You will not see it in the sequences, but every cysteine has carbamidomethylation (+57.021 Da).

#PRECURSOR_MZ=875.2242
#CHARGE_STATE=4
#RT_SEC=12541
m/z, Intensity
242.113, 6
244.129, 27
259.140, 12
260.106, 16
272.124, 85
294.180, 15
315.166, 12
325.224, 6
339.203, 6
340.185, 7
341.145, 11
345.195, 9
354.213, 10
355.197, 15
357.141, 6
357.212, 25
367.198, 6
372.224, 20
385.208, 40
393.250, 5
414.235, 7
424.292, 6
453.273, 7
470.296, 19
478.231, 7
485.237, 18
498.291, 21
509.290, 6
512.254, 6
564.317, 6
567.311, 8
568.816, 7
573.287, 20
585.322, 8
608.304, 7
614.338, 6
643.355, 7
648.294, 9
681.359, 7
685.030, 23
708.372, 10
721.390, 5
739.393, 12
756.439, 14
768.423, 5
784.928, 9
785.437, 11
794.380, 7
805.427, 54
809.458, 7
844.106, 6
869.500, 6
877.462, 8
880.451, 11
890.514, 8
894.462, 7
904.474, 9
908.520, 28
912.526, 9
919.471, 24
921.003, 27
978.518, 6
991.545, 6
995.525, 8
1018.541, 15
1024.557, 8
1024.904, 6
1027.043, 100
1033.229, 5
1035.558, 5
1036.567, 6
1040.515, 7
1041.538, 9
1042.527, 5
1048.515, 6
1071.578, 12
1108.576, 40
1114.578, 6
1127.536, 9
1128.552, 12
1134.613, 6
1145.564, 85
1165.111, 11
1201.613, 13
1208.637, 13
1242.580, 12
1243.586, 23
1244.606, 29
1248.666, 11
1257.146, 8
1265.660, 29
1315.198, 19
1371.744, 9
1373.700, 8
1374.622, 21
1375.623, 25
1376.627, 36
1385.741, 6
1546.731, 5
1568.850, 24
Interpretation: N[Deamidated]GVILSK[Carbamyl]LVNSLYPDGSKPVKVPENPPSMVFK
ID confidence: near certain
Lower-ranked matches: n/a
PTMs: deamidation on N1 and carbamylation on K7
Calculated monoisotopic mass: 3496.8640 Da
Precursor mass error: +1.1 ppm
Intensity explained: 63%
Neutral mass: 3496.868 Da
Stretches of unproven order: N1-V3, G16-K18, P19-V22, P27-M29, F31-K32
Marked peaks: y2 = 294.180, y3 = 393.250, y6 = 708.372, y7 = 805.427, y8 = 919.471, y9 = 1048.515, y10 = 1145.564, y10++ = 573.287, y14 = 1568.850, y14++ = 784.928, y17++ = 921.003, y17+++ = 614.338, y18++ = 978.518, y19++ = 1027.043, y19+++ = 685.030, y20++ = 1108.576, y20+++ = 739.393, y21++ = 1165.111, y22++ = 1208.637, y23++ = 1265.660, y23+++ = 844.106, y24++ = 1315.198, y25++ = 1371.744, b3 = 272.124, b4 = 385.208, b5 = 498.291, b6 = 585.322, b8 = 869.500, y19-NH3++ = 1018.541, y23-NH3++ = 1257.146, b4-H2O = 367.198, b6-H2O = 567.311, a3 = 244.129, a4 = 357.212, a5 = 470.296, int(SK[Carbamyl]) = 259.140, int(NSL) = 315.166, int(KPV) = 325.224, int(PEN) = 341.145, int(LSK[Carbamyl]-H2O) = 354.213, int(PDGS) = 357.141, int(LSK[Carbamyl]) = 372.224, int(LVNS) = 414.235, int(PVKV) = 424.292, int(NSLY) = 478.231, int(PDGSK) = 485.237, int(PPSMV) = 512.254

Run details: The sample originates from Homo sapiens. Proteolytic enzyme: trypsin. Which fragmentation method? HCD.